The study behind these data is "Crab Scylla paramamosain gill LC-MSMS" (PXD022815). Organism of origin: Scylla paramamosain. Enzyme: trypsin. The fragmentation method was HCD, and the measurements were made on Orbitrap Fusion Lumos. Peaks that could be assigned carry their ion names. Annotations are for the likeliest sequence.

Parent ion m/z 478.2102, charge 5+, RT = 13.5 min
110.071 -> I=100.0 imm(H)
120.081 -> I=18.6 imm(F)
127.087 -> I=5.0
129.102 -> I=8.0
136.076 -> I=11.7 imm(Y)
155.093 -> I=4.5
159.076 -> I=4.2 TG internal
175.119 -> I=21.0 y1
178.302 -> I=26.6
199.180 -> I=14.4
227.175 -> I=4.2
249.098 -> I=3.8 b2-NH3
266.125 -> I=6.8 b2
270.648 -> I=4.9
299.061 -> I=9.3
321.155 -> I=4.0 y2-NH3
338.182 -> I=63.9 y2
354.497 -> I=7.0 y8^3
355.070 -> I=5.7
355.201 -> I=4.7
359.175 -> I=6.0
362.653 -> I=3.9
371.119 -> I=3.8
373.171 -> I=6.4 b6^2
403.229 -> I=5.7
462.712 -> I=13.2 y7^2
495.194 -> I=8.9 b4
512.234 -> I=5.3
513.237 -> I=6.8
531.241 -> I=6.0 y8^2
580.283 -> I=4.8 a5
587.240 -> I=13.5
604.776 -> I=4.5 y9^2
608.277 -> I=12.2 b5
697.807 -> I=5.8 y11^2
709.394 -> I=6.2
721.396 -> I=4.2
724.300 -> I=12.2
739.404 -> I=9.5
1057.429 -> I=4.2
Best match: HQDNLHM(ox)TGEFHGREEDYR, confident, 99%
Modified residues: oxidation on M7
Elemental formula: C99H143N33O35S
Cleavages seen: 10 of 18
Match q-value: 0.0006
Organism: Scylla paramamosain
Measured neutral mass: 2386.015 Da
Order not shown by the fragments: H1-Q2, D3-N4, M7-T8, G9-E10, G13-D17